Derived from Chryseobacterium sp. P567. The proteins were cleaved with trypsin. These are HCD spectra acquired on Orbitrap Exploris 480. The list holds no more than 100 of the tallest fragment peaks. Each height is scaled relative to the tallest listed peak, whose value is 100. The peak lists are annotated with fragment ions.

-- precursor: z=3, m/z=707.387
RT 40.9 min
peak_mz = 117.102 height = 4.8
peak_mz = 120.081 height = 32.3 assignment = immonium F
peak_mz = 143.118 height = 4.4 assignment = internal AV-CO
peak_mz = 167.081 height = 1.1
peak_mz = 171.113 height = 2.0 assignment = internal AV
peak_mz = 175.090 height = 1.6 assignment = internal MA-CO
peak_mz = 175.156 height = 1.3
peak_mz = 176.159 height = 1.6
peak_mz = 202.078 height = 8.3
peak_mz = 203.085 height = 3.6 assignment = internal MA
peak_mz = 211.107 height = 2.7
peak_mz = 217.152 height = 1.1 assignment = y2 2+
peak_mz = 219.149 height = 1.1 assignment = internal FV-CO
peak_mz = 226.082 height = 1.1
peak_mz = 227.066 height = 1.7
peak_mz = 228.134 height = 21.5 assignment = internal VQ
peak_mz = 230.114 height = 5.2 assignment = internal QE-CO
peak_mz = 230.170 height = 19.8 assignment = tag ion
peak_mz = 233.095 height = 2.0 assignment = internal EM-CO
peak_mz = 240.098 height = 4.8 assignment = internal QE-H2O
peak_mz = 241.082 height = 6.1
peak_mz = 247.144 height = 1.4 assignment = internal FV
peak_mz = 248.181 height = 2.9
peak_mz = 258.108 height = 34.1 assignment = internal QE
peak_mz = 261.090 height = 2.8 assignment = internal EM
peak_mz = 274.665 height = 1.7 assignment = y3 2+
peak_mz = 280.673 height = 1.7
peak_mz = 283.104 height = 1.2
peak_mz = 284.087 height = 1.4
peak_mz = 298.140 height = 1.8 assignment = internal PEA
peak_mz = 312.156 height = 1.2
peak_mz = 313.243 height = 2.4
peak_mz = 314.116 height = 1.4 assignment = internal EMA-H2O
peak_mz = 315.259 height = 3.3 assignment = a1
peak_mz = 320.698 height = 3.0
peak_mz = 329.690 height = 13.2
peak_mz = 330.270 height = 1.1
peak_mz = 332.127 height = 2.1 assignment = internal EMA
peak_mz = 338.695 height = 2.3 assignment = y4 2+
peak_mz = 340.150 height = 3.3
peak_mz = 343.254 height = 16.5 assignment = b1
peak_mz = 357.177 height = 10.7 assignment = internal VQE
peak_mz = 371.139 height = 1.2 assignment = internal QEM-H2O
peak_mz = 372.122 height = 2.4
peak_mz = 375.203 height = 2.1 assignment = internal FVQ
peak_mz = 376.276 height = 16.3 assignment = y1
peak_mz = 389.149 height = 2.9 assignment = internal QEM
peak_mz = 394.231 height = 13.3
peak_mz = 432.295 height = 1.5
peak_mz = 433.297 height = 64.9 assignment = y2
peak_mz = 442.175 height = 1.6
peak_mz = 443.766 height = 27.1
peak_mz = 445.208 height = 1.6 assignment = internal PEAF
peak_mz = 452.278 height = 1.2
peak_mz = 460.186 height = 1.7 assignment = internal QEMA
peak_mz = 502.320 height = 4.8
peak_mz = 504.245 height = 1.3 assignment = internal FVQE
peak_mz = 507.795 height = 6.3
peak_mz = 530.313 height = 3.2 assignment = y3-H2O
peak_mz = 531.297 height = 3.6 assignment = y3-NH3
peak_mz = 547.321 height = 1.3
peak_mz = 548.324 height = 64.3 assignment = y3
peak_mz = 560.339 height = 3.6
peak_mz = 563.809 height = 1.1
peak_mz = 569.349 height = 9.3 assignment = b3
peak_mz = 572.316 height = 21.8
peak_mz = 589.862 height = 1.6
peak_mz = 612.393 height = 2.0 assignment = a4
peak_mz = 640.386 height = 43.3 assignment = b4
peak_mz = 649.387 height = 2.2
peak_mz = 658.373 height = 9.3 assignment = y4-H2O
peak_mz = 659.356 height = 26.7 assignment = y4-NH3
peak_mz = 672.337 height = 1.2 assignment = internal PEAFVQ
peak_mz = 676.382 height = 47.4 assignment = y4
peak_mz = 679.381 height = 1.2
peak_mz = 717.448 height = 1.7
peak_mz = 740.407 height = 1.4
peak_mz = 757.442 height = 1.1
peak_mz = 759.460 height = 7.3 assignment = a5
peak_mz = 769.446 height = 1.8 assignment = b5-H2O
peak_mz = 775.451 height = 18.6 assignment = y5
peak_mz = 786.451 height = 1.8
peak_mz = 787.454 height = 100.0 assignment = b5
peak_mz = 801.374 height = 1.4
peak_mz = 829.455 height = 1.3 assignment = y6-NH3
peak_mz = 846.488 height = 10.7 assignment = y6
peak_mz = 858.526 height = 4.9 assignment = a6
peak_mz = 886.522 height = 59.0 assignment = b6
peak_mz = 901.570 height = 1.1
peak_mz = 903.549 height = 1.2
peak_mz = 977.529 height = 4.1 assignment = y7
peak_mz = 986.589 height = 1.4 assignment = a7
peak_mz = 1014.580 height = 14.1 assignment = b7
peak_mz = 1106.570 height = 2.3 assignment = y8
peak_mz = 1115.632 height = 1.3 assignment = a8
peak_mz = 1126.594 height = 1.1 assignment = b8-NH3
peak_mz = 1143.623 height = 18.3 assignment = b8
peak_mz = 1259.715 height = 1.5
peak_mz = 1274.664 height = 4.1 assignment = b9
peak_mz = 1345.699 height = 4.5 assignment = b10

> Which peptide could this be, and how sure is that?
(tmt)-LPEAFVQEMAVQN(deam)GK(tmt) [near certain, 99%]

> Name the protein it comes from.
Protein translocase subunit SecY (secY, A0A1Z3W7D4, Chryseobacterium indologenes), residues 211 to 225; it is shared, with other genes numbering 1.

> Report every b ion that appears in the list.
b1, b3, b4, b5, b6, b7, b8, b9 and b10.

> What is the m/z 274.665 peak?
The peak at m/z 274.665 is y3 2+: the last 3 residues (NGK), charge 2+.

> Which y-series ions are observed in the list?
y1, y2, y3, y4, y5, y6, y7 and y8.